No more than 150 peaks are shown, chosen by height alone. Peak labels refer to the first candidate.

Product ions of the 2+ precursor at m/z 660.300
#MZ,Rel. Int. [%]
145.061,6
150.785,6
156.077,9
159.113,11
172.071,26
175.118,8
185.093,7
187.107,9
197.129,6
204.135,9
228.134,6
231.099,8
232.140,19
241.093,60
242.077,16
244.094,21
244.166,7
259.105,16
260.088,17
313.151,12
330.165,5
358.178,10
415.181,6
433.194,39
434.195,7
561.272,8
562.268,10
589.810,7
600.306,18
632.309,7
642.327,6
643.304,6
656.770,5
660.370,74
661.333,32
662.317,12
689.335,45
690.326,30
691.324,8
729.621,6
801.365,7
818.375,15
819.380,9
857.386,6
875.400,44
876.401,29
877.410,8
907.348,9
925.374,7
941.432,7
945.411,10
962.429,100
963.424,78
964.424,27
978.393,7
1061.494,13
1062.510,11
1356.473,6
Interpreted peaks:
175.118,y1
232.140,y2
561.272,y5
632.309,y6
689.335,y7
818.375,y8
875.400,y9
962.429,y10
1061.494,y11
172.071,b2
259.105,b3
358.178,b4
857.386,y9-H2O
945.411,y10-NH3
241.093,b3-H2O
242.077,b3-NH3
145.061,internal GS
159.113,internal SV-CO
187.107,internal SV
244.094,internal GEG
819.380,y8 isotope
876.401,y9 isotope
877.410,y9 2nd isotope
963.424,y10 isotope
964.424,y10 2nd isotope
Top candidate: NGSVSGEGATNNGR, firm
Formula: C49H82N20O23; Intensity explained: 59%; Backbone bonds with an ion: 10 of 13; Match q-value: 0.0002; Residues whose order the peaks leave open: N1-G2, T10-N12

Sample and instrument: Digestion was done with trypsin. Setup: Orbitrap Exploris 240, HCD.